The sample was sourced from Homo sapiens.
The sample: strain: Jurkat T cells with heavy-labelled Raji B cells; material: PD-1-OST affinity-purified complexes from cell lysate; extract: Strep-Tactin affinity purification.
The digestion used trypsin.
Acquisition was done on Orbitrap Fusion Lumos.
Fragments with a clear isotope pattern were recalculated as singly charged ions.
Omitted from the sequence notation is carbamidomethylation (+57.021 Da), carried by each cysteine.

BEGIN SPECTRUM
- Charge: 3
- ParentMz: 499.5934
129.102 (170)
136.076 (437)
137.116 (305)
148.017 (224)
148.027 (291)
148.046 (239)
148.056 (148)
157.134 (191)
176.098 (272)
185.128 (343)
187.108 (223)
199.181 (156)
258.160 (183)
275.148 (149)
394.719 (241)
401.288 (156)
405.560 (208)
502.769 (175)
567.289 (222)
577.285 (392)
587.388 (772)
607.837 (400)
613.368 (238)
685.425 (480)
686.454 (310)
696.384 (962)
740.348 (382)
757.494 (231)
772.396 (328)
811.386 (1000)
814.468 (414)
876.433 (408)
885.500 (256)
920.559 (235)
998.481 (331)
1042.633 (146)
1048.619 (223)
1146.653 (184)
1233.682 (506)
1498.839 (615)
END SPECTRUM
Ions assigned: y6 = 696.384, b5 = 567.289, y1-H2O = 137.116, immonium Y = 136.076
Peptide call: THNTLYAPEMLAK[Label:13C(6)15N(2)]
Confidence in the match: 0.40
Neutral mass: 1495.758 Da